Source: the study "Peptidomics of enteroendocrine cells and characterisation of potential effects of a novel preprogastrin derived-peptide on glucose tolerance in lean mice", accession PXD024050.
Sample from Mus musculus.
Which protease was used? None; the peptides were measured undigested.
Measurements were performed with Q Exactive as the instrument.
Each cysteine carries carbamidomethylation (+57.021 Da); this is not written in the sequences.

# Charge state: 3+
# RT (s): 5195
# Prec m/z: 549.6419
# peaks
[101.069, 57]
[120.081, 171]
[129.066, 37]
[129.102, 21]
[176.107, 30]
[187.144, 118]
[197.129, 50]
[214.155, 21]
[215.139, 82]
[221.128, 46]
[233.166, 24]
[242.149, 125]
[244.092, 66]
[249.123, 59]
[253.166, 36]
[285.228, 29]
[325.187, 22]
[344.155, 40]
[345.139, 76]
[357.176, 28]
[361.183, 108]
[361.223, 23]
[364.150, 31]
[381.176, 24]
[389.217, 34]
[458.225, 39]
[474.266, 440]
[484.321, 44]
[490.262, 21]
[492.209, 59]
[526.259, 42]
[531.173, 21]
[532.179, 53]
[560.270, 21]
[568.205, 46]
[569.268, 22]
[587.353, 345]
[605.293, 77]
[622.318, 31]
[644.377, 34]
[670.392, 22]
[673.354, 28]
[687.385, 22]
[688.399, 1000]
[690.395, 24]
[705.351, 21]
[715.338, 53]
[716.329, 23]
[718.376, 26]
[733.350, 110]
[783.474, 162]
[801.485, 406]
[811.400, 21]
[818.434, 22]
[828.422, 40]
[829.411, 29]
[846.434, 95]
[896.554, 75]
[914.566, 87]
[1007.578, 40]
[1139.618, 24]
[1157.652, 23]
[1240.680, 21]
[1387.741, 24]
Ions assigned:
y3 +RGE: 361.18
y4 +L: 474.27
y5 +L: 587.35
y6 +T: 688.40
y7 +L: 801.49
y8 +L: 914.57
y10 +DQ: 1157.65
b2 +AG: 129.07
b3 +I: 242.15
b4 +F: 389.22
b5 +T: 490.26
b6 +D: 605.29
b7 +Q: 733.35
b8 +L: 846.43
y3-NH3: 344.16
y6-H2O: 670.39
y7-H2O: 783.47
y8-H2O: 896.55
y11-H2O: 1240.68
b7-H2O: 715.34
b7-NH3: 716.33
b8-H2O: 828.42
b8-NH3: 829.41
a2: 101.07
a3: 214.16
a4: 361.22
a7: 705.35
a8: 818.43
int LT-CO: 187.14
int LT-H2O: 197.13
int LT: 215.14
int FT-CO: 221.13
int DQ: 244.09
int FT: 249.12
int TDQ: 345.14
int DQL: 357.18
int FTD: 364.15
int TDQL: 458.23
int TLLR: 484.32
int FTDQ: 492.21
immonium F: 120.08
First choice: AGIFTDQLLTLLRGE
Confidence: high, 99%
Modifications: none
Formula: C74H123N19O23
Calculated monoisotopic mass: 1645.9039 Da
Mass error: -0.0 ppm
Share of listed intensity explained: 87%
Protein's organism: Mus musculus
Precursor neutral mass: 1645.904 Da